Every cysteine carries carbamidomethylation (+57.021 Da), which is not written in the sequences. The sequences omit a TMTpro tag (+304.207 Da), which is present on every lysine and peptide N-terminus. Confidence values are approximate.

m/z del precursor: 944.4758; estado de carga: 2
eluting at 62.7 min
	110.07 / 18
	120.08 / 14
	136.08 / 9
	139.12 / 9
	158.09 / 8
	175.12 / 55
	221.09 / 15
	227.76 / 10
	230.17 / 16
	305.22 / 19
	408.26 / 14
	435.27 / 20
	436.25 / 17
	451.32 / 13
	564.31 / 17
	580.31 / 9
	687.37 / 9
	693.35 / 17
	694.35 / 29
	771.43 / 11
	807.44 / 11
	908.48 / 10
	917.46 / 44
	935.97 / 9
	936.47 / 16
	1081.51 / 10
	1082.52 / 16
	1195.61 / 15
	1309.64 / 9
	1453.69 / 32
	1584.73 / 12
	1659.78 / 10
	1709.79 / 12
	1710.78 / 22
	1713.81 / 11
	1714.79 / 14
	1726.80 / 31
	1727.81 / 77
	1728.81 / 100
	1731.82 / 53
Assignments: 175.12 -> y1 +R, 435.27 -> y3 +FL, 564.31 -> y4 +E, 693.35 -> y5 +E, 1081.51 -> y9, 436.25 -> b1 +M, 580.31 -> b3 +GS, 694.35 -> b4 +N, 807.44 -> b5 +L, 908.48 -> b6 +T, 1195.61 -> b9 +ASE, 1453.69 -> b11 +EE, 1713.81 -> b13 +FL, 158.09 -> y1-NH3, 408.26 -> a1, 935.97 -> precursor-NH3++, 120.08 -> imm F, 305.22 -> whole tag, 936.47 -> precursor-NH3++ iso1
Top hit: MGSNLTASEEEFLR
Certainty: 99%
PTMs: only the fixed ones
Formula: C74[13C]7H131N19[15N]2O28S
Bond coverage: 9 of 13
From protein: Beta-catenin-interacting protein 1 (CTNNBIP1, Q9NSA3)
Protein's organism: Homo sapiens
Measured neutral mass: 1886.937 Da
Residues the ladder does not order: G2-S3, A7-E9, F12-L13

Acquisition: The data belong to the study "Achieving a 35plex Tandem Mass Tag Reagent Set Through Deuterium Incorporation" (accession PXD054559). The material is from Homo sapiens. Sample details: material: cells. The digest was prepared with trypsin. Fragmentation mode: HCD.